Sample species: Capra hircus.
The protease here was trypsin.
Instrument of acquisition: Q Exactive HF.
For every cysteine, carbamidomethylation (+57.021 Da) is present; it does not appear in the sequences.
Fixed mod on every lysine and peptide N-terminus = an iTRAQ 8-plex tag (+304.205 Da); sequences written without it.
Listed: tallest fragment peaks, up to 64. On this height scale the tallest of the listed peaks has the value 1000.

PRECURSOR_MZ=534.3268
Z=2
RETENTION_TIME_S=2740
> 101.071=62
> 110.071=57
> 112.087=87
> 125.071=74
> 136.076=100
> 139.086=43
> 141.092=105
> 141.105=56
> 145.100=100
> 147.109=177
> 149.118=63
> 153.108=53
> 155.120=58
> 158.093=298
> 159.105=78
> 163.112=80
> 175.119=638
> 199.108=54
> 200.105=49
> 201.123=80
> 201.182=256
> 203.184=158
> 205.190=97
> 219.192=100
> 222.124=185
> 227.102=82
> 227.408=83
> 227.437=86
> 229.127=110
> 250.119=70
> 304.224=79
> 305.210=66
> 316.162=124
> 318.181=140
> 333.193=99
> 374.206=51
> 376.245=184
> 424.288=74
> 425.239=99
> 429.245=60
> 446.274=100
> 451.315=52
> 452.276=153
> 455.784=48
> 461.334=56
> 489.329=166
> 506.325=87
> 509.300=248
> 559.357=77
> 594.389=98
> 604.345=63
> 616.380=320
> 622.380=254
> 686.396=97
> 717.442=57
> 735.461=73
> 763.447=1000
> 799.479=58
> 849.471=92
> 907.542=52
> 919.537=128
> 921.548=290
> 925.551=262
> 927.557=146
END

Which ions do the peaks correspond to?
175.119: y1 | 333.193: y3 | 446.274: y4 | 559.357: y5 | 616.380: y6 | 452.276: b1 | 509.300: b2 | 622.380: b3 | 735.461: b4 | 158.093: y1-17 | 229.127: y2-17 | 316.162: y3-17 | 429.245: y4-17 | 424.288: a1 | 594.389: a3 | 112.087: Imm-R-17

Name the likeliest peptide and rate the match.
#1 FGLLSAR, probability 95%

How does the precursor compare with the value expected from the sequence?
The error is -4.8 ppm, given a calculated m/z of 534.3294.

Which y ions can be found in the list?
y1, y3, y4, y5 and y6.

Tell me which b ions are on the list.
b1, b2, b3 and b4.

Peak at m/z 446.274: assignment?
The ion y4 gives the peak at m/z 446.274; it corresponds to the last 4 residues (LSAR), charge 1+.